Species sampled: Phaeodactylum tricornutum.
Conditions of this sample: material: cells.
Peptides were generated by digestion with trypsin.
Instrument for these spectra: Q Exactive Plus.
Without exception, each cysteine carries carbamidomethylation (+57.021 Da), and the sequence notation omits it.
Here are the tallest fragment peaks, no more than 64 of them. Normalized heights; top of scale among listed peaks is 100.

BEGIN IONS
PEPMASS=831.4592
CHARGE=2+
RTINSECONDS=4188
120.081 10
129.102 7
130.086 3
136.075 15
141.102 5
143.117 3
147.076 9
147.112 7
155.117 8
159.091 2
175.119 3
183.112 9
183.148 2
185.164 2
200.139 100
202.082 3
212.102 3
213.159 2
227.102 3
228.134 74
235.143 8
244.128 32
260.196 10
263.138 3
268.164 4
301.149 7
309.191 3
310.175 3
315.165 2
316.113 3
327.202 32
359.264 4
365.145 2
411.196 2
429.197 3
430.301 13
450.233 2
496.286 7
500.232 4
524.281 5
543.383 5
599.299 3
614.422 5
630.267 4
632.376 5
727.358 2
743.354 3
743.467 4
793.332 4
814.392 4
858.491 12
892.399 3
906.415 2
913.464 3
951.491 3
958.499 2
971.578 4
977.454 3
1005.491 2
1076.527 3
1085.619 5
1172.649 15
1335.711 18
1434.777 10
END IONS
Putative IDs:
- NIVYSNIDEAIAVLK	99%
PTMs: none; Calculated monoisotopic mass: 1660.9036 Da; Precursor error: +0.2 ppm; Intensity explained: 70%; Bonds covered: 13 of 14; Stretches of unproven order: N1-I2
Explained peaks: 147.112 y1, 260.196 y2, 359.264 y3, 430.301 y4, 543.383 y5, 614.422 y6, 743.467 y7, 858.491 y8, 971.578 y9, 1085.619 y10, 1172.649 y11, 1335.711 y12, 1434.777 y13, 228.134 b2, 327.202 b3, 129.102 y1-H2O, 130.086 y1-NH3, 309.191 b3-H2O, 310.175 b3-NH3, 200.139 a2, 185.164 IV-CO internal, 202.082 SN internal, 213.159 IV internal, 235.143 VY-CO internal, 263.138 VY internal, 315.165 SNI internal, 316.113 DEA internal, 365.145 YSN internal, 429.197 IDEA internal, 136.075 immonium Y